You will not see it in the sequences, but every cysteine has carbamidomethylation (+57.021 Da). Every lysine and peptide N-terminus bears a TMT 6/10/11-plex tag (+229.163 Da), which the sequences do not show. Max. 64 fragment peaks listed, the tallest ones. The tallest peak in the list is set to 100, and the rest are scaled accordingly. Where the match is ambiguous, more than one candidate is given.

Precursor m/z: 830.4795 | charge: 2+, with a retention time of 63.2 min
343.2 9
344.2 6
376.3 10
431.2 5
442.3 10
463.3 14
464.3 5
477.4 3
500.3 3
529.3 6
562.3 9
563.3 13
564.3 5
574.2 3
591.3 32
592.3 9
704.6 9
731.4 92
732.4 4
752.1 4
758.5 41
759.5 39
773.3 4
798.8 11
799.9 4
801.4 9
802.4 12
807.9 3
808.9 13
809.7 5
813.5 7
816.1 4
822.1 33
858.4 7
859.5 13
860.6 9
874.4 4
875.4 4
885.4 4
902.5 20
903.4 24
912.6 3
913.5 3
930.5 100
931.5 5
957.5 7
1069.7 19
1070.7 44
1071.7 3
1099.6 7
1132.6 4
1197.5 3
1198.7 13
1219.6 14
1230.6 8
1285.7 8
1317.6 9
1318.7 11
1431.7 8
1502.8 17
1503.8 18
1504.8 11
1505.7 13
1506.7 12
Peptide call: NSCPLTPVVSK, 0.99
Calculated monoisotopic mass: 1658.9431 Da; Precursor mass error: +0.8 ppm; Protein: rRNA methyltransferase 1, mitochondrial (MRM1, Q6IN84); Residues whose order the peaks leave open: P4-L5, P7-V8
Annotated peaks: y1 +K at 376.3, y2 +S at 463.3, y3 +V at 562.3, y5 +PV at 758.5, y6 +T at 859.5, y8 +PL at 1069.7, b1 +N at 344.2, b2 +S at 431.2, b3 +C at 591.3, b5 +PL at 801.4, b6 +T at 902.5, b9 +PVV at 1197.5, b3-NH3 at 574.2, b6-NH3 at 885.4, a3 at 563.3, a5 at 773.3, a6 at 874.4, y2 isotope at 464.3, b3 isotope at 592.3, y6 isotope at 860.6

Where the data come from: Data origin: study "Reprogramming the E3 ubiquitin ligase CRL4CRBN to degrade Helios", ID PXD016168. Biological source: Homo sapiens. Sample conditions: run type: fraction series; strain: Jurkat; material: cells; health: T-cell acute lymphoblastic leukemia cell line; time: 4 hours; tmt channels: vehicle (DMSO) x3, ALV1 1 µM, ALV2 1 µM; fraction: 4. Enzyme used for proteolysis: trypsin. How were the spectra acquired? On Orbitrap Fusion Lumos, using CID. Fragment tolerance: 0.5 m/z.